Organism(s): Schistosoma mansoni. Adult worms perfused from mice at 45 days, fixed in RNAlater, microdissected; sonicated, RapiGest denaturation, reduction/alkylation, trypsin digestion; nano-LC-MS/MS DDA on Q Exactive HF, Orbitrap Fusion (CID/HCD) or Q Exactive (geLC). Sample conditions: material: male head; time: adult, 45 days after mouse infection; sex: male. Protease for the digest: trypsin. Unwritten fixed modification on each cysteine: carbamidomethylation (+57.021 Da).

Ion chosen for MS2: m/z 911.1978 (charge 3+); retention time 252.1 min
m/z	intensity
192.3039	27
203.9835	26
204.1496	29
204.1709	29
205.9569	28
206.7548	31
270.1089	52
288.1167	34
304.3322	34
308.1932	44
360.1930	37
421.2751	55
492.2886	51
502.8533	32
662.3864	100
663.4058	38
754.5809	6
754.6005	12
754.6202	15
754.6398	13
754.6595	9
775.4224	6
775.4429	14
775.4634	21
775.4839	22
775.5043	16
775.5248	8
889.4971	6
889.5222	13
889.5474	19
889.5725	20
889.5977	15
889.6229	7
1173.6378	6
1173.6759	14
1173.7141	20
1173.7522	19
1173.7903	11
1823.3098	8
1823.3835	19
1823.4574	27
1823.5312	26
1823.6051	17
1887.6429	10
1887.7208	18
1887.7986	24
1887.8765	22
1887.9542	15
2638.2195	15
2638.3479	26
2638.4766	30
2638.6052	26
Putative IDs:
1. ADTFSNIPPILYLITALIIGLFLGR, low, 60%
Measured neutral mass: 2730.572 Da
Fragment matches: 270.1089 is b3-H2O; 288.1167 is b3; 308.1932 is internal IPP; 421.2751 is internal IPPI; 492.2886 is y4; 662.3864 is y6; 775.4839 is y7; 1173.7522 is y11